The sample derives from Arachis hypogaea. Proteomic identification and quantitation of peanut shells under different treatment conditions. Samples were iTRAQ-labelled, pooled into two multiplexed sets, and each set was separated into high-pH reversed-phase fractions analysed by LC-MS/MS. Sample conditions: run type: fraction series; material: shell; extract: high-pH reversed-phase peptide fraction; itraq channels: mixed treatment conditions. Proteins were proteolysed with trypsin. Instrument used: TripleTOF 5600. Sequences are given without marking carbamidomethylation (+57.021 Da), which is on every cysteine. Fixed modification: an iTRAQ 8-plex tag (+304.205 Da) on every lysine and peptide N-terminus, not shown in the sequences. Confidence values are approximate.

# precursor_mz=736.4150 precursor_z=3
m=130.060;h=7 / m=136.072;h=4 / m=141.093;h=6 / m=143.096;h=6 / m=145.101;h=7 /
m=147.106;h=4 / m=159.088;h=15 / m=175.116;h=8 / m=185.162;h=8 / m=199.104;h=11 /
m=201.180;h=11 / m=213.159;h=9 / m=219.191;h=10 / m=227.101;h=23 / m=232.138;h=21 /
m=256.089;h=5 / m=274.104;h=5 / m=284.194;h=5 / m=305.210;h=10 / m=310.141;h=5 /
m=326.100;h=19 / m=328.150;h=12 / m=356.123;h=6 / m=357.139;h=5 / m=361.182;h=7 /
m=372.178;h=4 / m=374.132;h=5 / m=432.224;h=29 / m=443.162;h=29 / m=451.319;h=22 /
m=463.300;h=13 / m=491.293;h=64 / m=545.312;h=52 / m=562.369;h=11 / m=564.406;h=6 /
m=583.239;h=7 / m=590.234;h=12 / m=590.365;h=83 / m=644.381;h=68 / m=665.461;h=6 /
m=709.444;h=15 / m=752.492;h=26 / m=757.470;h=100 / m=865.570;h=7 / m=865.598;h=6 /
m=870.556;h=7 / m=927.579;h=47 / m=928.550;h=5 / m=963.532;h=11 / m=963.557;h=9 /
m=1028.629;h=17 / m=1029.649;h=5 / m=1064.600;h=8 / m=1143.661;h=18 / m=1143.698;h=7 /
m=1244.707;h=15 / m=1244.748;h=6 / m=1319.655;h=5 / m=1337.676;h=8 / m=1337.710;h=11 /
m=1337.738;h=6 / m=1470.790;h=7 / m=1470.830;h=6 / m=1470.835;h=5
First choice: WVFPETN[+0.9840]TGIIVLAEGR [secure, 98%]
Elemental formula: C95[13C]7H159N24[15N]O29
Calculated monoisotopic mass: 2206.1941 Da
Source protein: Adenosylhomocysteinase (Ahy_B03g061767, A0A444ZRU7)
Residues: 378-394
Protein's organism: Arachis hypogaea
Residues the ladder does not order: P4-E5
Annotation:
  175.12 y1 +R
  232.14 y2 +G
  361.18 y3 +E
  432.22 y4 +A
  545.31 y5 +L
  644.38 y6 +V
  757.47 y7 +I
  870.56 y8 +I
  927.58 y9 +G
  1028.63 y10 +T
  1143.66 y11 +N[+0.9840]
  1244.71 y12 +T
  1470.79 y14 +PE
  491.29 b1 +W
  590.37 b2 +V
  963.53 b5 +FPE
  1064.60 b6 +T
  1337.68 b9 +N[+0.9840]TG
  1319.66 b9-H2O
  463.30 a1
  562.37 a2
  709.44 a3
  274.10 int. N[+0.9840]TG
  310.14 int. PET-H2O
  328.15 int. PET